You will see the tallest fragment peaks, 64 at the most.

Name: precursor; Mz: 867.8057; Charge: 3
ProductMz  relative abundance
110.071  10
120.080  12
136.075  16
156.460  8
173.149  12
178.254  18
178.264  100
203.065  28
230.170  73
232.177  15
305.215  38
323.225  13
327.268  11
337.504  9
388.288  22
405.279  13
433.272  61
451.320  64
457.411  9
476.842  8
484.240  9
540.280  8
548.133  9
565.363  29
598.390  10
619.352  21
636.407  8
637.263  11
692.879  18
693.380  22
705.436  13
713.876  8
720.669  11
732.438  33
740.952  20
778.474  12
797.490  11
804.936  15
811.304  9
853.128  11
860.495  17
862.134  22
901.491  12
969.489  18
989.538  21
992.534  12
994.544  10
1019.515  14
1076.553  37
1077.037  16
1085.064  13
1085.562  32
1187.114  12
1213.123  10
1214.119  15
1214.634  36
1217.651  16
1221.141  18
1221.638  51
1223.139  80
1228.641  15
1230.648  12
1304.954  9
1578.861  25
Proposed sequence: (+304.21)-QWLQEIDRYASENVNK(+304.21) 99%
Modified residues: a TMTpro tag on the N-terminus and a TMTpro tag on K16
Formula: C103[13C]14H183N27[15N]4O35
Precursor mass error: +4.2 ppm
Explained intensity: 39%
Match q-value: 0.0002
Measured neutral mass: 2600.395 Da
Stretches of unproven order: I6-D7, Y9-A10, S11-E12
Fragment matches:
136.075 immonium Y
305.215 tag ion
405.279 a1
433.272 b1
451.320 y1
565.363 y2
619.352 b2
692.879 y9++
693.380 y9++ isotope
732.438 b3
778.474 y4
860.495 b4
862.134 precursor-NH3+++
969.489 b13++
989.538 b5
994.544 y6
1076.553 y15-NH3++
1085.064 y15++
1085.562 y15++ isotope
1217.651 b7
1228.641 y8

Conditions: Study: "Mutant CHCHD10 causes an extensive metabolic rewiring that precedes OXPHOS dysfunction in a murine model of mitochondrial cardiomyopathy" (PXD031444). The material is from Mus musculus. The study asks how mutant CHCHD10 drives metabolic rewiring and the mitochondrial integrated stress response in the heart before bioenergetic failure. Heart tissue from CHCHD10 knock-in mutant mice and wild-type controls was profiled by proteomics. Sample details: material: heart. The enzyme used for digestion was trypsin. MS/MS on Orbitrap Fusion Lumos, fragmentation by HCD.